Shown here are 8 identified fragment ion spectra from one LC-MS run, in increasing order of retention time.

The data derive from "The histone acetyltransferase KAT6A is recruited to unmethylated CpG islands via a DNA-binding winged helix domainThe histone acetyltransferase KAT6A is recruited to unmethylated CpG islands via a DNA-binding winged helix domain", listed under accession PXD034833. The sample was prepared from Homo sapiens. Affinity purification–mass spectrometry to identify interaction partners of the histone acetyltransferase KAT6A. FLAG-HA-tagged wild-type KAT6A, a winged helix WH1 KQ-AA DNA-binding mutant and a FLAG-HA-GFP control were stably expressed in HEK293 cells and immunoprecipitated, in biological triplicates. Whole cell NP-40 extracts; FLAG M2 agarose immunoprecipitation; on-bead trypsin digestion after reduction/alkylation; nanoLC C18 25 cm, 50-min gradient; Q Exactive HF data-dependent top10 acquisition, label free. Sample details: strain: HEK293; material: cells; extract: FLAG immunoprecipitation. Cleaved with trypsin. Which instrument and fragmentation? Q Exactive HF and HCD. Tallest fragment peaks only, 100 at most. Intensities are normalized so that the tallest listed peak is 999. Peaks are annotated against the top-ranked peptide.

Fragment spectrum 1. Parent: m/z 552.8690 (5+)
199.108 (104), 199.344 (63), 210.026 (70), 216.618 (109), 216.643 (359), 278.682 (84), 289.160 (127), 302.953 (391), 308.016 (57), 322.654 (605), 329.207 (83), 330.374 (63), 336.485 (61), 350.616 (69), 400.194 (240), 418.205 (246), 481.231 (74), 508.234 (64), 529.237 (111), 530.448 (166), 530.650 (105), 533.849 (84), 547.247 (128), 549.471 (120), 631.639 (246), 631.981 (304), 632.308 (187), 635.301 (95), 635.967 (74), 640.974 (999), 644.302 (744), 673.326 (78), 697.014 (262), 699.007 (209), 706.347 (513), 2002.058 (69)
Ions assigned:
289.16,y3
418.21,y4
547.25,y5
644.30,y6
322.65,y6^2
699.01,y22^3
400.19,b3
529.24,b4
640.97,b19^3
673.33,b20^3
706.35,b21^3
549.47,parent-NH3^5
Suggested sequence: RQDEHSGTRAEGSRPGGAAPVPEEGGR
ID confidence: 90%
Also possible: none close
Modifications: none; Species: Homo sapiens

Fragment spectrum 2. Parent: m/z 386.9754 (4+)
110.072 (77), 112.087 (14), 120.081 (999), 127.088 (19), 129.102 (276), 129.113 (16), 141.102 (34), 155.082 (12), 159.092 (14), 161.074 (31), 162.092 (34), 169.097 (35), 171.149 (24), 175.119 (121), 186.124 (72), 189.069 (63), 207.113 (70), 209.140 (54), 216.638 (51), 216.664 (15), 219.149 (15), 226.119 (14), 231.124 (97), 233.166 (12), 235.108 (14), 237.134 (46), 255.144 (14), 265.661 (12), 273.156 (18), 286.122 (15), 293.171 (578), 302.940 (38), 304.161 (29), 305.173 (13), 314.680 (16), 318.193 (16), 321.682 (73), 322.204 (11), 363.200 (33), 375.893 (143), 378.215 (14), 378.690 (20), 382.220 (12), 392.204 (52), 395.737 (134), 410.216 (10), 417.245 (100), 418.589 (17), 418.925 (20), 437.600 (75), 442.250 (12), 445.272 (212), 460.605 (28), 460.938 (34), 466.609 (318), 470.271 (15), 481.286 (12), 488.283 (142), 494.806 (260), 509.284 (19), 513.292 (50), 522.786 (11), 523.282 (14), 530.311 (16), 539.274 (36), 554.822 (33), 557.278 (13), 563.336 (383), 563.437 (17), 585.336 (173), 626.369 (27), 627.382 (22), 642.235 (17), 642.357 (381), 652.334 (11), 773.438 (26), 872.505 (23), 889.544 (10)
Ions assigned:
175.12,y1
530.31,y4
265.66,y4^2
322.20,y5^2
395.74,y6^2
889.54,y7
445.27,y7^2
494.81,y8^2
563.34,y9^2
375.89,y9^3
627.38,y10^2
418.59,y10^3
437.60,y11^3
466.61,y12^3
235.11,b2
557.28,b5
378.22,b7^2
442.25,y3-NH3
513.29,y4-NH3
626.37,y5-NH3
773.44,y6-NH3
872.51,y7-NH3
554.82,y9-NH3^2
539.27,b5-H2O
207.11,a2
186.12,int(GK)
209.14,int(HV-CO)
237.13,int(HV)
255.14,int(SGK-H2O)
273.16,int(SGK)
410.22,int(SGKH)
110.07,imm H
112.09,imm R-NH3
120.08,imm F
129.11,imm R
418.93,y10^3 isotope
Suggested sequence: FSGKHVVFIAQRR
ID confidence: 99%
Also possible: none close
Modifications: none; Species: Homo sapiens
Another precursor seems to contribute: MGPAIER, charge 2, m/z 387.20; its peaks: b2 189.07, b3 286.12, y2 304.16, y3 417.25, y4 488.28, y5 585.34, y6 642.36

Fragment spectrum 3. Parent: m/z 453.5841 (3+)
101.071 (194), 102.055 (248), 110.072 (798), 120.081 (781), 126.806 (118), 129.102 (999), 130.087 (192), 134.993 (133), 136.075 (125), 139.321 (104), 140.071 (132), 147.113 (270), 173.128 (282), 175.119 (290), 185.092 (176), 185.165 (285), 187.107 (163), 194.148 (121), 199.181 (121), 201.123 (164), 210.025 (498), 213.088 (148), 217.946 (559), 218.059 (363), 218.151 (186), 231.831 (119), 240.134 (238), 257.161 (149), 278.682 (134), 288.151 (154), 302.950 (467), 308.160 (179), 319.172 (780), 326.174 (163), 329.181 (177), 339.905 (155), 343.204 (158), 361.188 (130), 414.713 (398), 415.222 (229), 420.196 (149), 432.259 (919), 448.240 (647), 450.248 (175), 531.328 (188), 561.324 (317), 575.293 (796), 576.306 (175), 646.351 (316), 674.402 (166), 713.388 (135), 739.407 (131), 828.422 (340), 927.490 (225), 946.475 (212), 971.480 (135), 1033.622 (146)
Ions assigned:
175.12,y1
319.17,y3
432.26,y4
531.33,y5
646.35,y6
257.16,b4^2
713.39,b6
828.42,b7
414.71,b7^2
927.49,b8
102.06,imm E
Suggested sequence: RKLDAEDVIGSR
ID confidence: 99%
Also possible: none close
Modifications: none; Species: Homo sapiens

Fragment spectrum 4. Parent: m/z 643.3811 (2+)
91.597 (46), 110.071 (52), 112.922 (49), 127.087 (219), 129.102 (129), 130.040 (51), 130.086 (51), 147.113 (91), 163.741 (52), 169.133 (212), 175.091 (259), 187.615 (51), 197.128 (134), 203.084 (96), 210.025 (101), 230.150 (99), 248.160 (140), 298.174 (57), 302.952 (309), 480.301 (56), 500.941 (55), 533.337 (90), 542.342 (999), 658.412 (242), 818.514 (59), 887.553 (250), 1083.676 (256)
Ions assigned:
147.11,y1
248.16,y2
658.41,y6
887.55,y8
1083.68,y10
542.34,y10^2
203.08,b2
129.10,y1-H2O
130.09,y1-NH3
230.15,y2-H2O
533.34,y10-H2O^2
175.09,a2
169.13,int(PV-CO)
197.13,int(PV)
298.17,int(PVT)
Suggested sequence: AMPVTKPITVTK
ID confidence: 90%
Also possible: none close
Modifications: none; Species: Homo sapiens

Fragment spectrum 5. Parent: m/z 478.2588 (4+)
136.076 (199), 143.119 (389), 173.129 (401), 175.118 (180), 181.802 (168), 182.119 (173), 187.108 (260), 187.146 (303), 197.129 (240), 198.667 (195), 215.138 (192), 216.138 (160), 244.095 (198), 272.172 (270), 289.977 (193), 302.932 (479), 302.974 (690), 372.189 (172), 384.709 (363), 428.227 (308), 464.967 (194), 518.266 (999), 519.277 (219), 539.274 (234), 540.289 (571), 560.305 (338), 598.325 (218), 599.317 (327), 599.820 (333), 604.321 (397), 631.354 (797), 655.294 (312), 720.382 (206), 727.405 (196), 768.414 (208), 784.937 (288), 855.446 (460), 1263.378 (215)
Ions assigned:
175.12,y1
518.27,y5
631.35,y6
768.41,y7
384.71,y7^2
855.45,y8
428.23,y8^2
599.32,y11^2
720.38,y13^2
604.32,y16^3
540.29,y10-NH3^2
519.28,b9-H2O^2
187.11,a2
187.15,int(IT-CO)
197.13,int(IT-H2O)
215.14,int(IT)
244.10,int(DQ)
372.19,int(DQK)
599.82,y11^2 isotope
Suggested sequence: VDQKEITQLSHLGQGTR
ID confidence: 99%
Also possible: none close
Modifications: none; Species: Homo sapiens

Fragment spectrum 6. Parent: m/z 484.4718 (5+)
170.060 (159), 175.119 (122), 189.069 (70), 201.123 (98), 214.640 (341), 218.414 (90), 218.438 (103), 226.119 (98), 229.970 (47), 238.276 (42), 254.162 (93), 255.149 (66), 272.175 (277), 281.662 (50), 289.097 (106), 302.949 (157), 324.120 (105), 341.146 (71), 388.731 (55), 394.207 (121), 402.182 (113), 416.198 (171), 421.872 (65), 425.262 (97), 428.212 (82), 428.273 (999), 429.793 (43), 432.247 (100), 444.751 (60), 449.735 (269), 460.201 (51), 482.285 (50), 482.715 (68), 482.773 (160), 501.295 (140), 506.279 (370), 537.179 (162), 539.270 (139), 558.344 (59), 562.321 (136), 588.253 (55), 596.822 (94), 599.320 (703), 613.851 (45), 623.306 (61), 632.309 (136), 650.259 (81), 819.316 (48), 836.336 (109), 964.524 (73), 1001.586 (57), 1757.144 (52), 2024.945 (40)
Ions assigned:
175.12,y1
425.26,y3
562.32,y4
281.66,y4^2
388.73,y6^2
432.25,y7^2
964.52,y8
482.77,y8^2
596.82,y10^2
1001.59,b9
501.30,b9^2
613.85,b11^2
Suggested sequence: KLSKLTGIC(cam)PQDITSTLHHLR
ID confidence: 90%
Also possible: none close
Modifications: carbamidomethylation on C9; Species: Homo sapiens

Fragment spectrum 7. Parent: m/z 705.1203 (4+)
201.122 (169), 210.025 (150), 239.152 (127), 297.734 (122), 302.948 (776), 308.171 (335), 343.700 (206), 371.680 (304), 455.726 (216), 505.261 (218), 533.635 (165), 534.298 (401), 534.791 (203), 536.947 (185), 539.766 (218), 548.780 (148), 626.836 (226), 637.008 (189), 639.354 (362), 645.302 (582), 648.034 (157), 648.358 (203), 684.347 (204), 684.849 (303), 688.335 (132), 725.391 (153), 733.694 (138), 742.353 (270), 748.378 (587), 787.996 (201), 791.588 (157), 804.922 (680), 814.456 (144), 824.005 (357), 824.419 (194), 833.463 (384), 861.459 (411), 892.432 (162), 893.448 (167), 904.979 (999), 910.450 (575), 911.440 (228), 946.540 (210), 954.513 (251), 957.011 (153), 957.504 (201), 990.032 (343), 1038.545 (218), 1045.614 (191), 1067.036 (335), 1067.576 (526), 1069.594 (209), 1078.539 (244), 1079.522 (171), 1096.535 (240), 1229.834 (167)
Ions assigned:
343.70,y6^2
626.84,y10^2
684.35,y11^2
748.38,y12^2
804.92,y13^2
536.95,y13^3
861.46,y14^2
904.98,y15^2
954.51,y16^2
990.03,y17^2
645.30,b5
742.35,b6
371.68,b6^2
910.45,b8
455.73,b8^2
505.26,b9^2
1096.54,b10
548.78,b10^2
239.15,b2-NH3
892.43,b8-H2O
1078.54,b10-H2O
1079.52,b10-NH3
539.77,b10-H2O^2
911.44,b16-NH3^2
201.12,int(SL)
684.85,y11^2 isotope
Suggested sequence: VRMEEPPAVSLLQDWSRHPQGTKR
ID confidence: 90%
Also possible: none close
Modifications: none; Species: Homo sapiens
Another precursor seems to contribute: AVHLANLNLVPHSVAASVTAK, charge 3, m/z 704.74; its peaks: b3 308.17, b8 833.46, b9 946.54, b10 1045.61, y11 1067.58

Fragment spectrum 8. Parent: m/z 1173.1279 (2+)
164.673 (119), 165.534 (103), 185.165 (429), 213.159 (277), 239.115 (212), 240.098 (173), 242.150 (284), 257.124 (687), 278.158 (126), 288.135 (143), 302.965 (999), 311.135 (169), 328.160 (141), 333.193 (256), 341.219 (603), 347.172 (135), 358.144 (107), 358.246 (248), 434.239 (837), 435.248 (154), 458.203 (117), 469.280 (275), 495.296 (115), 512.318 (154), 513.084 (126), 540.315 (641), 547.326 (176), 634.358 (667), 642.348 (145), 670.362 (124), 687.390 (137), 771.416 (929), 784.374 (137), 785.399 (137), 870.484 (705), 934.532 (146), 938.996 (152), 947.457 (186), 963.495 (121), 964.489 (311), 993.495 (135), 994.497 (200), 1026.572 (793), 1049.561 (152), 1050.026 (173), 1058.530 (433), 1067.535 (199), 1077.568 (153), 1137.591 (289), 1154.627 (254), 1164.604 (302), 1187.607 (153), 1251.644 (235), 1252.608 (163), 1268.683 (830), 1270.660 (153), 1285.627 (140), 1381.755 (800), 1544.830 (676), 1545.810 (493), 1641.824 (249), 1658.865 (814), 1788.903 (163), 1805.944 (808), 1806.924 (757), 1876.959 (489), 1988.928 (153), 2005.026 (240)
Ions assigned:
333.19,y2
434.24,y3
547.33,y4
634.36,y5
771.42,y6
870.48,y7
1026.57,y9
1154.63,y10
1268.68,y11
1381.76,y12
1544.83,y13
1658.87,y14
1805.94,y15
1876.96,y16
939.00,y16^2
2005.03,y17
213.16,b2
341.22,b3
469.28,b4
540.32,b5
687.39,b6
964.49,b8
1077.57,b9
1137.59,y10-NH3
1251.64,y11-NH3
1641.82,y14-NH3
1788.90,y15-NH3
994.50,y17-NH3^2
1058.53,y18-NH3^2
670.36,b6-NH3
947.46,b8-NH3
185.17,a2
512.32,a5
1164.60,parent-NH3^2
242.15,int(LQ)
257.12,int(QQ)
288.14,int(TW)
328.16,int(QQA)
347.17,int(QAF)
Suggested sequence: VLQQAFNYLNQGVVHSITWK
ID confidence: 99%
Also possible: none close
Modifications: none; Species: Homo sapiens